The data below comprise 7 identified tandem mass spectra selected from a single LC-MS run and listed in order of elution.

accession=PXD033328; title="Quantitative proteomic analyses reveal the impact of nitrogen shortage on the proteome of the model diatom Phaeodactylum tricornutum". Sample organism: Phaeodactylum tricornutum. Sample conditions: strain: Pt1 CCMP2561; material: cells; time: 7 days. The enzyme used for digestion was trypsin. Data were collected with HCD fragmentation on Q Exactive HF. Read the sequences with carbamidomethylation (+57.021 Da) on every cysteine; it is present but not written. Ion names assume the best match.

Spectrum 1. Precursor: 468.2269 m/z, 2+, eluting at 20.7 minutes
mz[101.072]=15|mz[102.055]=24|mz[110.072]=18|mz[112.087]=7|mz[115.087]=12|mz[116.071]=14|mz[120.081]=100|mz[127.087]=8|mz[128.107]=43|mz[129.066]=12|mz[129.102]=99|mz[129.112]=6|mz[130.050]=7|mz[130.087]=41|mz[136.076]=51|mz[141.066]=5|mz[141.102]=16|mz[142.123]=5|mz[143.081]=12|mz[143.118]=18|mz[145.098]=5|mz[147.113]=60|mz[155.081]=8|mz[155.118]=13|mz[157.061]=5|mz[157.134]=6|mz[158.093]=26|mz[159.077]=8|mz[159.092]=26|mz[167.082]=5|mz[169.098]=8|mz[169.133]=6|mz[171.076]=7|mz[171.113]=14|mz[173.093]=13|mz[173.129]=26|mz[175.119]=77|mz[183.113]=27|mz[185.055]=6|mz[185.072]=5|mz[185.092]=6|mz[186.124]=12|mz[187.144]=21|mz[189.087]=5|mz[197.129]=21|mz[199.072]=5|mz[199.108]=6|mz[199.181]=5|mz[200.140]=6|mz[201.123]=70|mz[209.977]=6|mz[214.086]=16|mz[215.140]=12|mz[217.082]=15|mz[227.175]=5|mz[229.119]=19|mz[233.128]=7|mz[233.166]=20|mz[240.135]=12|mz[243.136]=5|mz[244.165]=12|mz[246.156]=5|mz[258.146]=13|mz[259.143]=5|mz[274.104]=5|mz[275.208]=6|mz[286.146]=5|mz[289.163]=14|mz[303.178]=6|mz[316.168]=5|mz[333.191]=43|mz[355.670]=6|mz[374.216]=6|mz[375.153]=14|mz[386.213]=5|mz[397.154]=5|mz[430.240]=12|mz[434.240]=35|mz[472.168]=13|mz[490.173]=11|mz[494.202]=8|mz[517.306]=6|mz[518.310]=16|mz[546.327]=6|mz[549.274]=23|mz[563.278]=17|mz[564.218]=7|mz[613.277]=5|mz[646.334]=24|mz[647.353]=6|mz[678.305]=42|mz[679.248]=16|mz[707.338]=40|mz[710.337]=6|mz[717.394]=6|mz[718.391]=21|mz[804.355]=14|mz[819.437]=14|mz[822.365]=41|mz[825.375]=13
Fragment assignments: 129.10: y1-H2O+; 130.09: y1-NH3+; 147.11: y1+; 159.09: imm. W; 201.12: a2+; 229.12: b2+; 258.15: a3+; 274.10: internal DGT; 316.17: y2-NH3+; 333.19: y2+; 375.15: internal GTDT; 434.24: y3+; 549.27: y4+; 707.34: y6+; 804.36: y7-H2O+; 822.37: y7+
Hits:
1) IDGTDTWK - very high, 99%
Modified residues: none | Formula: C41H62N10O15 | Bond coverage: 6 of 7 | Residues whose order the peaks leave open: G3-T4

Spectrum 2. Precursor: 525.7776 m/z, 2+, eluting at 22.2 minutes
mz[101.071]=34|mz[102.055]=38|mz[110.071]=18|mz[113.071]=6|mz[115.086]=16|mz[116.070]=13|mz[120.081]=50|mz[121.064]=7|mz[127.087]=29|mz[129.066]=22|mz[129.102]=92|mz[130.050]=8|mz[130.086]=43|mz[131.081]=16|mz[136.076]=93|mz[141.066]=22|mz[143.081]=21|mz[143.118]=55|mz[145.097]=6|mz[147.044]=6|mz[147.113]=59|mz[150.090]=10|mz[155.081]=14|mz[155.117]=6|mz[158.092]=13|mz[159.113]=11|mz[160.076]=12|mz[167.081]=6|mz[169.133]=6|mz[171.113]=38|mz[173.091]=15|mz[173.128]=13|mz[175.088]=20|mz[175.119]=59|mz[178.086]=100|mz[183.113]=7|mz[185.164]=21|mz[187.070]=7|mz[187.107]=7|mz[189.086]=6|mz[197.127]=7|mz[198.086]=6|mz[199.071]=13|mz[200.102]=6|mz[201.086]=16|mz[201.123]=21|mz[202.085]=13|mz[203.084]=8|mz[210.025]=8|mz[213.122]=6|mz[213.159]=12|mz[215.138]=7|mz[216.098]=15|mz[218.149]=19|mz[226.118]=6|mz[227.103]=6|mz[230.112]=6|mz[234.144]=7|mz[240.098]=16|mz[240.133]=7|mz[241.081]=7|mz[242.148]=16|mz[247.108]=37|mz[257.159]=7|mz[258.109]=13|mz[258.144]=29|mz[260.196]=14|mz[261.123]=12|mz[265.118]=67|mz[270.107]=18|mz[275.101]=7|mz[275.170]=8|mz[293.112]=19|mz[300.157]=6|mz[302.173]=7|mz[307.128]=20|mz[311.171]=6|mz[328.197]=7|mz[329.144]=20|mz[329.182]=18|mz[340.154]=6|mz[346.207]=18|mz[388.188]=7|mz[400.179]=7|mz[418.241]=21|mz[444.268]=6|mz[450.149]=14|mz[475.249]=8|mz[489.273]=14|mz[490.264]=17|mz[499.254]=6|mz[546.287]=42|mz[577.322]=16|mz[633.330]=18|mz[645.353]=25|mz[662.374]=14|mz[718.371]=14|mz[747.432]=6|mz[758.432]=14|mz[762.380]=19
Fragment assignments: 101.07: imm. Q; 102.06: a1+; 129.10: y1-H2O+; 130.09: y1-NH3+; 136.08: imm. Y; 147.11: y1+; 201.12: y2-NH3+; 218.15: y2+; 265.12: a2+; 275.10: b2-H2O+; 293.11: b2+; 300.16: internal VAE; 328.20: y3-H2O+; 329.14: internal AEQ; 329.18: y3-NH3+; 346.21: y3+; 388.19: b3-H2O+; 400.18: internal AEQA; 475.25: y4+; 546.29: y5+; 645.35: y6+; 758.43: y7+
Hits:
1) EYLVAEQAK - very high, 99%
Modified residues: none | Formula: C47H75N11O16 | Bond coverage: 7 of 8 | Species: Phaeodactylum tricornutum | Residues whose order the peaks leave open: E1-Y2

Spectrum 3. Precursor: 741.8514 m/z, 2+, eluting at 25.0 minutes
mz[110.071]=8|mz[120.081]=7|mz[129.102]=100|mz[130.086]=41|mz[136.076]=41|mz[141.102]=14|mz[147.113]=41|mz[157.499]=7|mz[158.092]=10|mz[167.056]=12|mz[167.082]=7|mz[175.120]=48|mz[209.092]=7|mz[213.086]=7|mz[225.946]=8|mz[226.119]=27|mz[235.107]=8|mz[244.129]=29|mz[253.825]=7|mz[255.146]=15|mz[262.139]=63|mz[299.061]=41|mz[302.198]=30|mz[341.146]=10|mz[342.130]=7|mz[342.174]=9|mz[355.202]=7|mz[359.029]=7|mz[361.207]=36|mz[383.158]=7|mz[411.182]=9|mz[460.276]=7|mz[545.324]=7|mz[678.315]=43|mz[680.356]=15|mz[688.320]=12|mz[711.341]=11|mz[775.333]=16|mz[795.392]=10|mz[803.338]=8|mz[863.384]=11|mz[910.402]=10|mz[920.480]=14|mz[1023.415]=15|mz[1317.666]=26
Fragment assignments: 129.10: y1-H2O+; 130.09: y1-NH3+; 136.08: imm. Y; 147.11: y1+; 226.12: b2-H2O+; 244.13: b2+; 262.14: y2+; 341.15: b3-H2O+; 342.13: b3-NH3+; 361.21: y3+; 460.28: y4+; 680.36: y6+; 688.32: b6+; 795.39: y7+; 803.34: b7+; 910.40: y8+; 1023.42: b9+
Hits:
1) KDDLTDDGYVVDK - very high, 99%
Modified residues: none | Formula: C63H99N15O26 | Bond coverage: 8 of 12 | Species: Phaeodactylum tricornutum | Residues whose order the peaks leave open: K1-D2, D3-T5, G8-Y9

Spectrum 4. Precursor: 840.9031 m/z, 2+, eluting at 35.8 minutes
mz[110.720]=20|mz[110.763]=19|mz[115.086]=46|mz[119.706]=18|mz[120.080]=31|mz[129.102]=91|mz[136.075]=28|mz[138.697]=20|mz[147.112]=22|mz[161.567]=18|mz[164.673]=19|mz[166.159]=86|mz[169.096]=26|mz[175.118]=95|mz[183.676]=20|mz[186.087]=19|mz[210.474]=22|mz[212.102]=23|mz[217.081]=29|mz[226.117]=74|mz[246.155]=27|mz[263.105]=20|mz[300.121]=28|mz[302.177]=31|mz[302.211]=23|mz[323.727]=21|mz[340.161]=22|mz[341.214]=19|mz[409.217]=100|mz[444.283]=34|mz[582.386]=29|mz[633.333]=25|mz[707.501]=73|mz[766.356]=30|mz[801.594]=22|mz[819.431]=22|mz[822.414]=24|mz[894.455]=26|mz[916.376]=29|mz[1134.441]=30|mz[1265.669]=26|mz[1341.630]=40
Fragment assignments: 120.08: imm. F; 136.08: imm. Y; 175.12: y1+; 186.09: internal GGA; 212.10: b3+; 246.16: y2+; 340.16: b4+; 409.22: y3+; 894.46: y7+; 1341.63: y12+
Hits:
1) GGPQGGAFDKEIDYAR - high, 90%
Modified residues: none | Formula: C73H109N21O25 | Bond coverage: 6 of 15 | Species: Phaeodactylum tricornutum | Residues whose order the peaks leave open: G1-P3, G5-D9, K10-D13

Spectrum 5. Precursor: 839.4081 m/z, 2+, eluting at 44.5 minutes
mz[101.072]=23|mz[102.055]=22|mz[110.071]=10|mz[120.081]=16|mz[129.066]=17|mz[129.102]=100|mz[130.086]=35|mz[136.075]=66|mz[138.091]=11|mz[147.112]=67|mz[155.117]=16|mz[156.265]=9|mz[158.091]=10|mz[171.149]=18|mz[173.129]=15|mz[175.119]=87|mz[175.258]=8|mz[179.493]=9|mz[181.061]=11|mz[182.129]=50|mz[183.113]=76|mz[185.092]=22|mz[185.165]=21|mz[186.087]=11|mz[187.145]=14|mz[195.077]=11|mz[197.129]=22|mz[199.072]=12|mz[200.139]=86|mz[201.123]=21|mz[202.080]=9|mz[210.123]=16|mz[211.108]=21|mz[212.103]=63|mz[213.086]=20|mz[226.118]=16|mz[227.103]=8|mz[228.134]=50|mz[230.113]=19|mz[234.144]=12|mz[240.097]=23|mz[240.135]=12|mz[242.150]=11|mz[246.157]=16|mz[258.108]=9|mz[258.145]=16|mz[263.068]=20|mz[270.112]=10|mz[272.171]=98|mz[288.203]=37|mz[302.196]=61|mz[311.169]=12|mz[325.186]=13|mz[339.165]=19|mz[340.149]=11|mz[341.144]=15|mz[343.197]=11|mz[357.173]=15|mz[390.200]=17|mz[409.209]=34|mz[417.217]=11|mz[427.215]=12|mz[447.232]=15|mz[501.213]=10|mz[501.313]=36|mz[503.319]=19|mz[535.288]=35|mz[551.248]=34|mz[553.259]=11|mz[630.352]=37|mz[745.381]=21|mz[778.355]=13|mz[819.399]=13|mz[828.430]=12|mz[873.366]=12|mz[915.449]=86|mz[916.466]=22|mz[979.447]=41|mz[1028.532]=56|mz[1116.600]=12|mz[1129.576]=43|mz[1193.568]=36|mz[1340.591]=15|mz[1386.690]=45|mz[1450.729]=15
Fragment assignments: 101.07: a1+; 102.06: imm. E; 158.09: y1-NH3+; 175.12: y1+; 200.14: a2+; 210.12: b2-H2O+; 211.11: b2-NH3+; 228.13: b2+; 288.20: y2+; 325.19: internal QTL-H2O; 339.17: b3-H2O+; 340.15: b3-NH3+; 343.20: internal QTL; 357.17: b3+; 501.31: y4+; 630.35: y5+; 745.38: y6+; 915.45: y8-CH4SO+; 979.45: y8+; 1028.53: y9-CH4SO+; 1129.58: y10-CH4SO+; 1193.57: y10+; 1386.69: y12-CH4SO+
Hits:
1) QVEQTLSM(ox)DENVLR - very high, 99%
Modified residues: oxidation on M8 | Formula: C68H116N20O27S | Bond coverage: 9 of 13 | Species: Phaeodactylum tricornutum | Residues whose order the peaks leave open: Q1-V2, T5-L6, S7-M8, N11-V12

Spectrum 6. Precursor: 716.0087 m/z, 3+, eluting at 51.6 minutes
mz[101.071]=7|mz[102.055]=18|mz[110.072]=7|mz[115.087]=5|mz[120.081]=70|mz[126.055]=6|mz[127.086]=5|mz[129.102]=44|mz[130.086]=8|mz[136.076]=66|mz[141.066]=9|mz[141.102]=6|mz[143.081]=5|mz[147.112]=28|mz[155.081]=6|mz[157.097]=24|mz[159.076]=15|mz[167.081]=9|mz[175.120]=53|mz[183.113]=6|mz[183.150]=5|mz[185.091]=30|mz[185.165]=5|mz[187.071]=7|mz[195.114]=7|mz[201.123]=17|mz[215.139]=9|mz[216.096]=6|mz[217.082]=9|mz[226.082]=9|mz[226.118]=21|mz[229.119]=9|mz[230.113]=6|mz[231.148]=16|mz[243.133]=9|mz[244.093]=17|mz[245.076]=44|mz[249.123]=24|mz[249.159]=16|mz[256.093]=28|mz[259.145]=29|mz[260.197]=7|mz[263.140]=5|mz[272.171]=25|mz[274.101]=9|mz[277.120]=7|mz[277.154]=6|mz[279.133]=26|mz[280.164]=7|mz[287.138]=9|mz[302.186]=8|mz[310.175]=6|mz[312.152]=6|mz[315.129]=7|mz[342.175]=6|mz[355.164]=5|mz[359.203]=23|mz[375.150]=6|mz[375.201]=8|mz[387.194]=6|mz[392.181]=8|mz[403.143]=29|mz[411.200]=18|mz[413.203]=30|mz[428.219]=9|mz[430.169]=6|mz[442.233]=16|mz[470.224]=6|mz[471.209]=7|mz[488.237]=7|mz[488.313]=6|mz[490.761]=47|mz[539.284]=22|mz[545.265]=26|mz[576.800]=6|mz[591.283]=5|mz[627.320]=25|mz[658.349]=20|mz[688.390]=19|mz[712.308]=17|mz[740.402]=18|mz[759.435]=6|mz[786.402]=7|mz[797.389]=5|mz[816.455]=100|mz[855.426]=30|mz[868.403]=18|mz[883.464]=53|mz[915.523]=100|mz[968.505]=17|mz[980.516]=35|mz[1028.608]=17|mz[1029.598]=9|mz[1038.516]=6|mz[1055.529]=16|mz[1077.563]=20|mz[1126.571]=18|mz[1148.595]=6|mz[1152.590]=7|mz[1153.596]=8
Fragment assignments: 101.07: imm. Q; 102.06: imm. E; 136.08: imm. Y; 175.12: y1+; 249.16: a2+; 259.15: b2-H2O+; 277.15: b2+; 315.13: internal DAQ; 342.18: y3-NH3+; 359.20: y3+; 392.18: b3+; 442.23: y8++; 488.24: y4+; 490.76: y9++; 539.28: y10++; 545.27: y5+; 591.28: b5+; 658.35: y6+; 786.40: y7+; 883.46: y8+; 980.52: y9+; 1077.56: y10+; 1148.60: y11+
Hits:
1) YLDAQYDEAPPPQLGEPSR - very high, 99%
Modified residues: none | Formula: C95H140N24O33 | Bond coverage: 13 of 18 | Species: Phaeodactylum tricornutum | Residues whose order the peaks leave open: Y1-L2, A4-Q5, Y6-E8, P17-S18

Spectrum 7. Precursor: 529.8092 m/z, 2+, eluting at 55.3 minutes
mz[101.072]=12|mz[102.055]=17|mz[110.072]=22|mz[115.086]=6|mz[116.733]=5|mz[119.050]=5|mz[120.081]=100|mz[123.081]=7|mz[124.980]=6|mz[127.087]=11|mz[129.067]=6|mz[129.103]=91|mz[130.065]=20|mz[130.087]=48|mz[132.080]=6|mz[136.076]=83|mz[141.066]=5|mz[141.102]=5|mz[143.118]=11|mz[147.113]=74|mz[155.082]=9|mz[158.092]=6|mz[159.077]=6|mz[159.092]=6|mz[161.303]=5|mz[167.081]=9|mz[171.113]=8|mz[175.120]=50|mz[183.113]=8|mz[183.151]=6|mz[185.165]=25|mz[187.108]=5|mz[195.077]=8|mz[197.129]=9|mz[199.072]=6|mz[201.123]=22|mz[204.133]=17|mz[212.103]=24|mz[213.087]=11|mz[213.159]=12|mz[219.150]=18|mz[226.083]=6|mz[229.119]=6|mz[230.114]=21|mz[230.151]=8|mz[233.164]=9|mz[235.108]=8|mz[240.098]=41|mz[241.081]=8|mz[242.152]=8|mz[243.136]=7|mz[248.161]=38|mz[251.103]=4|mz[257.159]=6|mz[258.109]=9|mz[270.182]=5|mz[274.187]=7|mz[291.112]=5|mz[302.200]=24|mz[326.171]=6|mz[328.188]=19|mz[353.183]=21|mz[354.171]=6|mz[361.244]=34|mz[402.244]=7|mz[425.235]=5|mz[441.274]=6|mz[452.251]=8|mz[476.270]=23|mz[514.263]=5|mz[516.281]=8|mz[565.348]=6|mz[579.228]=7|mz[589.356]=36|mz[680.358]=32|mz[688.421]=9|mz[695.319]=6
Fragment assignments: 101.07: a1+; 102.06: imm. E; 129.10: y1-H2O+; 130.09: y1-NH3+; 147.11: y1+; 230.11: a2+; 230.15: y2-H2O+; 240.10: b2-H2O+; 241.08: b2-NH3+; 248.16: y2+; 258.11: b2+; 328.19: internal VLD; 353.18: b3-H2O+; 354.17: b3-NH3+; 361.24: y3+; 441.27: internal IVLD; 452.25: b4-H2O+; 476.27: y4+; 589.36: y5+; 680.36: b6-H2O+; 688.42: y6+
Hits:
1) QEIVLDLTK - very high, 99%
Modified residues: none | Formula: C47H83N11O16 | Bond coverage: 7 of 8 | Species: Phaeodactylum tricornutum | Residues whose order the peaks leave open: Q1-E2